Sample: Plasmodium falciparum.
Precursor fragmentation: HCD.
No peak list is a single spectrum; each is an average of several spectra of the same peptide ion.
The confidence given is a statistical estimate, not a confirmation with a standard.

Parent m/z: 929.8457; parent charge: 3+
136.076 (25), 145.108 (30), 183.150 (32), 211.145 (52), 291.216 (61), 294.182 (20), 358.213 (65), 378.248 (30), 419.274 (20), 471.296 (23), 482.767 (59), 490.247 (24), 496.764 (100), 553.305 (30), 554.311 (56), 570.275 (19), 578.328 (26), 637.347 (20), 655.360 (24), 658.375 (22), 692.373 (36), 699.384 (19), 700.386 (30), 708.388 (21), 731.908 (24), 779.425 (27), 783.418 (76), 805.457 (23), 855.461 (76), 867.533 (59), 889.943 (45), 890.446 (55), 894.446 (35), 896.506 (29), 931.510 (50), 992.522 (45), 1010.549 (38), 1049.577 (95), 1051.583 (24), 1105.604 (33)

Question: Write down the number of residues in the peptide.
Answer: 21 residues in total.

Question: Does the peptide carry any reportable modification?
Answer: Yes, it bears an iTRAQ 4-plex tag on the N-terminus and an iTRAQ 4-plex tag on K21.

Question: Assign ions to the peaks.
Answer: 291.216 = y1+, 378.248 = y2+, 578.328 = y4+, 692.373 = y5+, 805.457 = y6+, 1049.577 = y8+, 855.461 = b6+, 992.522 = b7+, 496.764 = b7++, 1105.604 = b8+, 553.305 = b8++, 658.375 = b10++, 731.908 = b11++, 183.150 = internal-IP-CO, 211.145 = internal-IP, 358.213 = internal-PLF, 471.296 = internal-IPLF, 136.076 = imm. Y, 145.108 = cleaved tag

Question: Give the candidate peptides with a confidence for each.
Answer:
- [+144.1021]-QHFLNAHIPLFLYPFLNAESK[+144.1021] 0.99

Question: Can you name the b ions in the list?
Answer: b6, b7, b8, b10 and b11.

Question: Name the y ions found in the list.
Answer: y1, y2, y4, y5, y6 and y8.

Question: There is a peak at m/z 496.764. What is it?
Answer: It is b7++ at m/z 496.764: the first 7 residues (QHFLNAH), charge 2+.